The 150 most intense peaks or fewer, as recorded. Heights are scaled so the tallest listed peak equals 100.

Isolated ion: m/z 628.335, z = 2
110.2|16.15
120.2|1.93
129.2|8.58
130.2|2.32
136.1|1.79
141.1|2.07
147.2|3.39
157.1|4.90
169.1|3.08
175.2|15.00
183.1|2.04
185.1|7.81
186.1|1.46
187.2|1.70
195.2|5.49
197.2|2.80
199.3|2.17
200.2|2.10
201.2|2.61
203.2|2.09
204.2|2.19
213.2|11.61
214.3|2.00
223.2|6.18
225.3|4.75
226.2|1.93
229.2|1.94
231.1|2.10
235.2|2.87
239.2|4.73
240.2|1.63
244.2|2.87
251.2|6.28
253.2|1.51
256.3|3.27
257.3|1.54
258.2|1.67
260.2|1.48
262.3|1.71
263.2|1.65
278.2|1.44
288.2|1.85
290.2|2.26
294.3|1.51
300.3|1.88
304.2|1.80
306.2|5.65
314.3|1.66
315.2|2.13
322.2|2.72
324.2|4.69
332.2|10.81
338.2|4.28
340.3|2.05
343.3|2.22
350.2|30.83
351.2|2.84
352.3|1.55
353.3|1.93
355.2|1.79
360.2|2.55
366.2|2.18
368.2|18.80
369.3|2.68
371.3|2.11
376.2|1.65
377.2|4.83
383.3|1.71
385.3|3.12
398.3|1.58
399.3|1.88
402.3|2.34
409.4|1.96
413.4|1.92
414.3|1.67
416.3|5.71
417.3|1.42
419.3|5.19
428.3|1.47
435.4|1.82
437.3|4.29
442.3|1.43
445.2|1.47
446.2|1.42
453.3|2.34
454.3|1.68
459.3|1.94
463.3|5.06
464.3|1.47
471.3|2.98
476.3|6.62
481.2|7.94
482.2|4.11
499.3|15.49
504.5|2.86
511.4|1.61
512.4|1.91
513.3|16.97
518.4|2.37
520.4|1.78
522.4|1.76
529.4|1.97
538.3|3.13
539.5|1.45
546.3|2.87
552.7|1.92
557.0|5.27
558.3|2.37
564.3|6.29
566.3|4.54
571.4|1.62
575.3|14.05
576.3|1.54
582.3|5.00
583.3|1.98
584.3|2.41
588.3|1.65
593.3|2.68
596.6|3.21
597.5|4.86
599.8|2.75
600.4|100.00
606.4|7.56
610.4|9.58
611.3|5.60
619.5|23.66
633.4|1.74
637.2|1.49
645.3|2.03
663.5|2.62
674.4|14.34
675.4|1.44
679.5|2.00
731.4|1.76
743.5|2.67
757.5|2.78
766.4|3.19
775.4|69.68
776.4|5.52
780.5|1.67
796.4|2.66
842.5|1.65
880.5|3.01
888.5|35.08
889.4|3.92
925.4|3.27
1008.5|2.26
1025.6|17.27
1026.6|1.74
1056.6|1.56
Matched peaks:
110.2 → imm. H
157.1 → y1-H2O
175.2 → y1
203.2 → a2
213.2 → b2-H2O
231.1 → b2
290.2 → y2
332.2 → b6-H2O(2+)
350.2 → b3-H2O
351.2 → b3-H2O isotope
360.2 → y3-NH3
368.2 → b3
369.3 → b3 isotope
377.2 → y3
453.3 → a4
463.3 → b4-H2O
464.3 → b4-H2O isotope
476.3 → y4
481.2 → b4
513.3 → y9(2+)
558.3 → y5-NH3
564.3 → b5-H2O
575.3 → y5
576.3 → y5 isotope
582.3 → b5
583.3 → b5 isotope
619.5 → precursor-H2O(2+)
674.4 → y6
675.4 → y6 isotope
775.4 → y7
776.4 → y7 isotope
888.5 → y8
889.4 → y8 isotope
1008.5 → y9-NH3
1025.6 → y9
1026.6 → y9 isotope
Candidate sequences:
  [+42.0106]-TSHITVVVSDR (confidence 0.85)
Modified residues: acetylation on the N-terminus; Formula: C53H90N16O19; Cleavages seen: 9 of 10; Residues the ladder does not order: T1-S2

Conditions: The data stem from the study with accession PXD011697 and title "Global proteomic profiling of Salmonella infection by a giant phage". The origin of the sample is Salmonella phage SPN3US. Sample conditions: material: cells; medium: M9CA medium with glucose. Protease used: trypsin. Instrument used: Orbitrap Fusion Lumos. Fragment masses are of low resolution, good to about 0.5 m/z.